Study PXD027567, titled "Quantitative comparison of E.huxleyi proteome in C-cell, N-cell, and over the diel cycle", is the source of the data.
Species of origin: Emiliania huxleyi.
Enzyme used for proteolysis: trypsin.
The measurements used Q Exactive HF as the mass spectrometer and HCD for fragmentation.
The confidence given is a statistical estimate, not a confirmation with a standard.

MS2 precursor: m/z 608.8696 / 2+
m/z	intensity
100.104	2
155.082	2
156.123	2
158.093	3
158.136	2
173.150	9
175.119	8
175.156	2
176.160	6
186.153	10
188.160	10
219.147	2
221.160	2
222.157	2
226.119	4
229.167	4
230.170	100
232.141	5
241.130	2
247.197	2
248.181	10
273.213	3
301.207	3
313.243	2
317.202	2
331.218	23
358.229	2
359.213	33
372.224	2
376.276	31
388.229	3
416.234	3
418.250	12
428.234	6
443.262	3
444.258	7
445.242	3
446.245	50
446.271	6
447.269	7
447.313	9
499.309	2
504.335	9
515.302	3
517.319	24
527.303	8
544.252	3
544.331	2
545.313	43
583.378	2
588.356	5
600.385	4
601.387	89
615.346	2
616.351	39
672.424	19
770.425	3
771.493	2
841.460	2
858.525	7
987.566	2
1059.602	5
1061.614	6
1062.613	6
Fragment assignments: 376.276 is y(1); 447.313 is y(2); 504.335 is y(3); 601.387 is y(4); 672.424 is y(5); 771.493 is y(6); 858.525 is y(7); 359.213 is b(1); 446.245 is b(2); 545.313 is b(3); 616.351 is b(4); 770.425 is b(6); 841.460 is b(7); 583.378 is y(4)-H2O; 428.234 is b(2)-H2O; 527.303 is b(3)-H2O; 331.218 is a(1); 418.250 is a(2); 517.319 is a(3); 588.356 is a(4); 155.082 is int(PG); 226.119 is int(APG); 230.170 is whole tag
What it could be:
1) [+229.1629]-ESVAPGAK[+229.1629], probability 99%
Calculated mass: 1215.7229 Da
Precursor mass error: +1.4 ppm
Intensity explained: 77%
Cleavages seen: 7 of 7
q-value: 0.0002
Observed mass: 1215.725 Da